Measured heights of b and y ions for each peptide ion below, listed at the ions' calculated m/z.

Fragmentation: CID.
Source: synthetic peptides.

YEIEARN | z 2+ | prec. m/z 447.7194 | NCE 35
133.06	2	y1+
289.16	3	y2+
293.11	74	b2+
301.67	3	y5++
360.20	15	y3+
381.69	3	b6++
406.20	14	b3+
489.24	33	y4+
535.24	6	b4+
602.33	100	y5+
606.28	2	b5+
731.37	3	y6+
762.38	11	b6+

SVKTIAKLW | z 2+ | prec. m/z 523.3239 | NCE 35
187.11	6	b2+
205.10	23	y1+
300.69	1	b6++
315.20	7	b3+
318.18	28	y2+
416.25	13	b4+
421.28	46	b8++
430.27	100	y7++
446.28	12	y3+
479.81	4	y8++
517.31	13	y4+
529.33	5	b5+
600.37	12	b6+
630.40	24	y5+
728.47	25	b7+
731.45	56	y6+
841.55	33	b8+
859.54	20	y7+

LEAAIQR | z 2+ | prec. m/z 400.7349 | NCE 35
175.12	2	y1+
243.13	46	b2+
244.15	4	y4++
303.18	7	y2+
314.17	8	b3+
385.21	5	b4+
416.26	11	y3+
487.30	14	y4+
498.29	3	b5+
558.34	100	y5+
626.35	2	b6+
687.38	5	y6+

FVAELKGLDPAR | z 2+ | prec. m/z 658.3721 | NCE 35
246.16	2	y2+
247.14	4	b2+
314.67	4	y6++
318.18	4	b3+
343.21	83	y3+
344.71	12	b6++
373.22	1	b7++
429.76	1	b8++
435.26	6	y8++
447.22	9	b4+
458.24	7	y4+
487.27	2	b9++
499.79	4	y9++
535.30	18	y10++
535.80	8	b10++
560.31	10	b5+
571.32	5	y5+
584.84	5	y11++
628.34	53	y6+
688.40	6	b6+
745.42	4	b7+
756.44	28	y7+
858.51	8	b8+
869.52	17	y8+
973.54	100	b9+
998.56	5	y9+
1069.60	13	y10+
1070.59	7	b10+
1141.63	6	b11+

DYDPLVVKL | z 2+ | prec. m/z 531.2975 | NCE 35
229.67	5	y4++
260.20	68	y2+
279.10	24	b2+
334.74	4	y6++
359.27	28	y3+
392.25	4	y7++
394.12	32	b3+
458.33	9	y4+
465.75	15	b8++
473.78	7	y8++
491.18	2	b4+
571.42	1	y5+
604.26	6	b5+
668.47	55	y6+
703.33	30	b6+
783.50	66	y7+
802.40	100	b7+
930.49	7	b8+